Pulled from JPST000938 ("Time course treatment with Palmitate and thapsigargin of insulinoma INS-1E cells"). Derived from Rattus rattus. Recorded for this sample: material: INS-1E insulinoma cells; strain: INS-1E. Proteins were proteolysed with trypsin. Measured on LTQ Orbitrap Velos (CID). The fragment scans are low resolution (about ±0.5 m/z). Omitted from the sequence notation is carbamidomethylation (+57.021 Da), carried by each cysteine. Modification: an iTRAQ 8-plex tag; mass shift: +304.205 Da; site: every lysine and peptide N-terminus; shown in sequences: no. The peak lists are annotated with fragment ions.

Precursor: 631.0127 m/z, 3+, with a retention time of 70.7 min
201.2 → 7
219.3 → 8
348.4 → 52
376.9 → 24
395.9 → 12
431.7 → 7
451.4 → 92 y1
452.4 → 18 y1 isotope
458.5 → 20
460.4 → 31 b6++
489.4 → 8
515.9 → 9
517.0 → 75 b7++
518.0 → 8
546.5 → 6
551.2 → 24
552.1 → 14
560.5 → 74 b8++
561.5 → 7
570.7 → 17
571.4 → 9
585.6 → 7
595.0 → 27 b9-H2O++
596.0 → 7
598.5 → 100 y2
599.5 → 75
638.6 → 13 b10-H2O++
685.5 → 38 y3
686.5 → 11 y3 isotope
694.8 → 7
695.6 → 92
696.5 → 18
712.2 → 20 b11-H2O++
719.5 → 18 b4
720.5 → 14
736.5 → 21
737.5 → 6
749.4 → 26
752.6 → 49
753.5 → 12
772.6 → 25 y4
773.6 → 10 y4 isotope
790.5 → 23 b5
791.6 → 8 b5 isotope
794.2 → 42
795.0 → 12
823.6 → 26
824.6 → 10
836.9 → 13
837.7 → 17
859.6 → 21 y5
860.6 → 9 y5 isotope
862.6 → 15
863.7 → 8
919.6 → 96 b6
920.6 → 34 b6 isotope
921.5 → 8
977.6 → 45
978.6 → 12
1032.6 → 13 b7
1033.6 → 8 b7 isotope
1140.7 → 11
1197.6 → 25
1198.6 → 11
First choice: GDELAELSSSFK (99%)
Mass error: -1.7 ppm | Neutral mass: 1890.016 Da | Stretches of unproven order: G1-L4